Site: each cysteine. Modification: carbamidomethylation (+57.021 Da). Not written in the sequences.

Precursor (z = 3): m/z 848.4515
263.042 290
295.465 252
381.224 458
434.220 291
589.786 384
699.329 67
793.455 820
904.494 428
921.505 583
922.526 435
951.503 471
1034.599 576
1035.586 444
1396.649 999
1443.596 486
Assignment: TLHLADSELSEEALIQALVEHPK, 90%
PTMs: none | Formula: C112H183N29O38 | Calculated mass: 2542.3279 Da | Precursor error: +1.9 ppm | Share of listed intensity explained: 65% | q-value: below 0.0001 | Protein: Arsenate reductase (yfgD, A0A0F6B4Q0) | Position in protein: 70-92 | Organism: Salmonella typhimurium | Precursor neutral mass: 2542.333 Da
Marked peaks:
* 381.224 = y3
* 434.220 = b8^2+
* 589.786 = b11-H2O^2+
* 793.455 = y7
* 904.494 = y8-NH3
* 921.505 = y8
* 1034.599 = y9
* 1396.649 = b13

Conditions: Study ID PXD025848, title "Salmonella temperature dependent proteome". Sample from Salmonella enterica subsp. enterica serovar Typhimurium str. 14028S. Sample details: strain: 14028s (NCTC 12023); genotype: wild type; material: whole cell lysate; treatment: growth temperature 20 °C; medium: LB medium. For digestion, trypsin was used. Instrument | Q Exactive.